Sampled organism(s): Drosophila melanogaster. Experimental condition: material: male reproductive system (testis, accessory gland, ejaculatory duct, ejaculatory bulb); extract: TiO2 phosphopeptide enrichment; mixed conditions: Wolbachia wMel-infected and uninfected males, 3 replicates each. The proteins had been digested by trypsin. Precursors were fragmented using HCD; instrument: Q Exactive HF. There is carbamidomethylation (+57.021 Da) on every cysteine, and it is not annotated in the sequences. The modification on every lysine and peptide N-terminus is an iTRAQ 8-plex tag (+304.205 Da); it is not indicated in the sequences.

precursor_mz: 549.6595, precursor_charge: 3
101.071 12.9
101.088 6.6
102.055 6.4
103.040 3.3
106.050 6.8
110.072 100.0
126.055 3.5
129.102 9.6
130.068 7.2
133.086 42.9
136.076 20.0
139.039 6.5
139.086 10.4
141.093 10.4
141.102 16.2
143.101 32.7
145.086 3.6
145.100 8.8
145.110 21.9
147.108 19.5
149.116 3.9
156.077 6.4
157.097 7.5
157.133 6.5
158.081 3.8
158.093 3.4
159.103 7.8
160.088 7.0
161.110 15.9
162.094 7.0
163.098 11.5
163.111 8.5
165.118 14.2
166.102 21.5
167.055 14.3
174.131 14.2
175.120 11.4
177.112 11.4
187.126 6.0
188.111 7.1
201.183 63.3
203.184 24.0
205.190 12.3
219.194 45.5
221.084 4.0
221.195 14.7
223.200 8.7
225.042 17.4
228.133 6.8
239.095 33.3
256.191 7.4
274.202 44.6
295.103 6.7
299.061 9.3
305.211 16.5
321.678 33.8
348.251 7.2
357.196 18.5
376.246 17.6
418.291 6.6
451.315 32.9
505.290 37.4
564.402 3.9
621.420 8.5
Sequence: AEHALAEGLK
Est. probability: 99%
Mods: only the fixed ones | Explained intensity: 28% | Bond coverage: 7 of 9 | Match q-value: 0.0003 | From protein: Triosephosphate isomerase (Tpi, P29613) | Taxon: Drosophila melanogaster | Residues the ladder does not order: L5-E7
Explained peaks:
* 451.315 = y1
* 564.402 = y2
* 621.420 = y3
* 376.246 = b1
* 505.290 = b2
* 321.678 = b3++
* 357.196 = b4++
* 348.251 = a1
* 102.055 = immonium E
* 110.072 = immonium H
* 305.211 = whole tag